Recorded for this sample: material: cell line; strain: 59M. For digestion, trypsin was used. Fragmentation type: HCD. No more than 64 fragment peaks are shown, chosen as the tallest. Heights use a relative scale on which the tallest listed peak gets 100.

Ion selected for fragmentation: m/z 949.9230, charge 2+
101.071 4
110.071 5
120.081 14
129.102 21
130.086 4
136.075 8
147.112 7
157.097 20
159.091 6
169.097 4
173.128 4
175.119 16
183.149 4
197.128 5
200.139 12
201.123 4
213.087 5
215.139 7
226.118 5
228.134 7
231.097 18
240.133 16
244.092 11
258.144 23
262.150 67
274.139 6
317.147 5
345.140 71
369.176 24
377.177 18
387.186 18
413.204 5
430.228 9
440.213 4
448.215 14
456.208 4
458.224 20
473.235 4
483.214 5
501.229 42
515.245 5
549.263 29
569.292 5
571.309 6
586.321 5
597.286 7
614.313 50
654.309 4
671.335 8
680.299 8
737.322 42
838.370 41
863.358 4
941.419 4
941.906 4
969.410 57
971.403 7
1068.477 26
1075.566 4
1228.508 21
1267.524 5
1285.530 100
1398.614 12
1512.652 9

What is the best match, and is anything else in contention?
#1 (carb)-ITENIGC(cam)VMTGMTADSR (high, 99%)

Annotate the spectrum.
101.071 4 ?
110.071 5 ?
120.081 14 ?
129.102 21 a1
130.086 4 ?
136.075 8 ?
147.112 7 ?
157.097 20 b1
159.091 6 ?
169.097 4 ?
173.128 4 ?
175.119 16 y1
183.149 4 ?
197.128 5 ?
200.139 12 int NI-CO
201.123 4 ?
213.087 5 int TE-H2O
215.139 7 ?
226.118 5 ?
228.134 7 int NI
231.097 18 int TE
240.133 16 b2-H2O
244.092 11 int EN
258.144 23 b2
262.150 67 y2
274.139 6 ?
317.147 5 ?
345.140 71 int TEN
369.176 24 b3-H2O
377.177 18 y3
387.186 18 b3
413.204 5 ?
430.228 9 ?
440.213 4 ?
448.215 14 y4
456.208 4 ?
458.224 20 int TENI
473.235 4 a4
483.214 5 b4-H2O
501.229 42 b4
515.245 5 ?
549.263 29 y5
569.292 5 ?
571.309 6 ?
586.321 5 a5
597.286 7 b5-NH3
614.313 50 b5
654.309 4 b6-NH3
671.335 8 b6
680.299 8 y6
737.322 42 y7
838.370 41 y8
863.358 4 y16-NH3++
941.419 4 ?
941.906 4 ?
969.410 57 y9
971.403 7 ?
1068.477 26 y10
1075.566 4 ?
1228.508 21 y11
1267.524 5 y12-H2O
1285.530 100 y12
1398.614 12 y13
1512.652 9 y14

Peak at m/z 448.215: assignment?
Ion: y4. m/z: 448.215. Corresponds to the last 4 residues (ADSR), charge 1+.

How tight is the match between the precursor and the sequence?
We calculate m/z 949.9239, so the error is -0.9 ppm.

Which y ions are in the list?
y1, y2, y3, y4, y5, y6, y7, y8, y9, y10, y11, y12, y13 and y14.

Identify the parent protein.
Proteasome subunit alpha type-6 (PSMA6, P60900), residues 72 to 88.